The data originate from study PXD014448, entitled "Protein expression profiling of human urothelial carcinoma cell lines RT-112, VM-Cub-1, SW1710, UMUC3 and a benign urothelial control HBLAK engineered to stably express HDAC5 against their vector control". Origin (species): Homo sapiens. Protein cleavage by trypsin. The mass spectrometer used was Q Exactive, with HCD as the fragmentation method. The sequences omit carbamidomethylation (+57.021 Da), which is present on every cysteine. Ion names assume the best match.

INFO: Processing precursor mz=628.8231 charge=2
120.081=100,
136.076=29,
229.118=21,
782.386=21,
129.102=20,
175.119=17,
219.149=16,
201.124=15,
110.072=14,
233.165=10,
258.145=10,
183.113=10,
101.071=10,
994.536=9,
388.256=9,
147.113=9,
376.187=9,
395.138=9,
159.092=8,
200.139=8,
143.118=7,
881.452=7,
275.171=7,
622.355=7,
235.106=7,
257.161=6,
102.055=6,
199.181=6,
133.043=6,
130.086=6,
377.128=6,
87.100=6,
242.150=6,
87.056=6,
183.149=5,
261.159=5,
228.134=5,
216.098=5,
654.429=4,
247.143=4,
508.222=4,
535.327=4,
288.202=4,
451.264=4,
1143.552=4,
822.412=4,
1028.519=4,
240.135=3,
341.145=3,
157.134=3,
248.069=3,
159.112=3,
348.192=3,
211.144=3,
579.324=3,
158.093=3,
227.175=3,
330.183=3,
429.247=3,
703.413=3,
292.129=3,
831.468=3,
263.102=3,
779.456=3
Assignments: 147.113 -> y1 +K | 275.171 -> y2 +Q | 388.256 -> y3 +L | 535.327 -> y4 +F | 622.355 -> y5 +S | 782.386 -> y6 +C | 881.452 -> y7 +V | 1028.519 -> y8 +F | 1143.552 -> y9 +D | 229.118 -> b2 +LD | 376.187 -> b3 +F | 129.102 -> y1-H2O | 130.086 -> y1-NH3 | 257.161 -> y2-H2O | 258.145 -> y2-NH3 | 201.124 -> a2 | 348.192 -> a3 | 219.149 -> FV-CO internal | 233.165 -> FL-CO internal | 235.106 -> SF internal | 242.150 -> LQ internal | 247.143 -> FV internal | 248.069 -> CS internal | 261.159 -> FL internal | 263.102 -> DF internal | 377.128 -> CSF-H2O internal | 395.138 -> CSF internal | 508.222 -> CSFL internal | 101.071 -> Imm-Q | 120.081 -> Imm-F | 133.043 -> Imm-C(cam)
Hits:
1. LDFVCSFLQK | near certain, 99%
Explained intensity: 64%
Protein: Nuclear mitotic apparatus protein 1 (NUMA1, Q14980)
Position in protein: 61-70
Neutral mass: 1255.632 Da
Stretches of unproven order: none